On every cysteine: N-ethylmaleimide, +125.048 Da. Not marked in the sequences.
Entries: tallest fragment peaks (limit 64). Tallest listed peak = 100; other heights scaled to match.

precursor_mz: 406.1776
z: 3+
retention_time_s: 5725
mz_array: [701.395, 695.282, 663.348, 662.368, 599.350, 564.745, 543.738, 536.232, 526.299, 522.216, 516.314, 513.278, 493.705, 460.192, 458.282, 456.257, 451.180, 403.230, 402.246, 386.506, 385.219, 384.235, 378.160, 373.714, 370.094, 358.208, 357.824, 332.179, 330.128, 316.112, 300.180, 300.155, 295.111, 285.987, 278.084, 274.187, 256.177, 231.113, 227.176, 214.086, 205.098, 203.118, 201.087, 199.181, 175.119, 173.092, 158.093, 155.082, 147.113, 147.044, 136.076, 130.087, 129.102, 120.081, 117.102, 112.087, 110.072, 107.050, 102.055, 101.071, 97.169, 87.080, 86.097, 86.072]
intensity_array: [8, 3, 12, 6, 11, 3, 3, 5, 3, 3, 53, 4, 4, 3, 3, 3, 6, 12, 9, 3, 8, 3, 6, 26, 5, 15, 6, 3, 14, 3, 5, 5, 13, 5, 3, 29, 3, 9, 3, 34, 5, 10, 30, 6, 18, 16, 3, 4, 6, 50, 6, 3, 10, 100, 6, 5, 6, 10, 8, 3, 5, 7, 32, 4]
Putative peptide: AEVYGIEQVR and an iron(III) ion in place of three protons (+52.911 Da), position not fixed by the fragments (probable, 90%)
Protein match: E1 ubiquitin-activating enzyme (Uba1, Q8T0L3) | Residues: 908-917 | Protein's organism: Drosophila melanogaster | Precursor neutral mass: 1215.511 Da
Peak identities: 86.097 immonium L/I | 201.087 b2 | 274.187 y2 | 175.119 y1 | 173.092 a2 | 402.246 y3 | 385.219 y3-NH3 | 102.055 immonium E | 136.076 immonium Y | 112.087 immonium R-NH3 | 300.155 b3 | 101.071 immonium Q | 256.177 y2-H2O | 384.235 y3-H2O | 158.093 y1-NH3

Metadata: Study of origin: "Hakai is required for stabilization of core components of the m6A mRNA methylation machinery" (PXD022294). Sample: Drosophila melanogaster. Digestion of the proteins employed trypsin. MS/MS on Q Exactive Plus, fragmentation by HCD.